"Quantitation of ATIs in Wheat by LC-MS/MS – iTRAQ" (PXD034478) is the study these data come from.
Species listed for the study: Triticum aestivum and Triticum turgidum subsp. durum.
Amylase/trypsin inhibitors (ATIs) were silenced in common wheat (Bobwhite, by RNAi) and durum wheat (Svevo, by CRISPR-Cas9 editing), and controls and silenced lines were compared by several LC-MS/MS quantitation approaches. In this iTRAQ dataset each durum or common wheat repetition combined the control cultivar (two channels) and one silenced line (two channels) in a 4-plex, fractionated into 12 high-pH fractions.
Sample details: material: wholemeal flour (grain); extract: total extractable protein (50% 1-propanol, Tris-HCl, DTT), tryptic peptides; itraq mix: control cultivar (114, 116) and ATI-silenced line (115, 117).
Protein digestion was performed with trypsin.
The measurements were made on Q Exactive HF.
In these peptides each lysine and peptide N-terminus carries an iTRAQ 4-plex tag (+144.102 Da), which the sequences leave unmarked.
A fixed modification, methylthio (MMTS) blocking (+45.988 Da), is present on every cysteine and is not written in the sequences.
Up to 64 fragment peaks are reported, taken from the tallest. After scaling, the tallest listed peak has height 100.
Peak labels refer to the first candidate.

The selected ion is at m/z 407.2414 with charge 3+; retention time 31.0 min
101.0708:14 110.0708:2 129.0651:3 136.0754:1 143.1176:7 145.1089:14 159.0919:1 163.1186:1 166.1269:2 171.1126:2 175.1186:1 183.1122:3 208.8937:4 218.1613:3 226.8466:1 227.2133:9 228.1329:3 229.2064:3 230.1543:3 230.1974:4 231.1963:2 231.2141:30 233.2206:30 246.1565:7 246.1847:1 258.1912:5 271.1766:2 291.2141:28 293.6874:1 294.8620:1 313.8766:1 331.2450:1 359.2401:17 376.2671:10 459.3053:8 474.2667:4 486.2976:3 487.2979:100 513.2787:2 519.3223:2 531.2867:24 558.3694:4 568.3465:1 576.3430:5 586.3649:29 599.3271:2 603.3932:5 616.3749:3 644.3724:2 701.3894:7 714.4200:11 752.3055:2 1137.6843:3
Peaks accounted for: {"291.21": "y1", "531.29": "b4", "145.11": "cleaved tag", "701.39": "b6", "576.34": "y4", "258.19": "b1", "230.20": "a1", "474.27": "b3", "616.37": "a5", "644.37": "b5", "519.32": "y3", "513.28": "b4-H2O"}
Best hit: ISEGLGLDK
Estimated probability: 0.98
Modified residues: only the fixed ones | Elemental formula: C48[13C]6H94N12[15N]2O17 | Calculated mass: 1218.7063 Da | Precursor mass error: -3.2 ppm | Intensity explained: 23% | Bonds covered: 6 of 8 | Order not shown by the fragments: S2-E3, L7-D8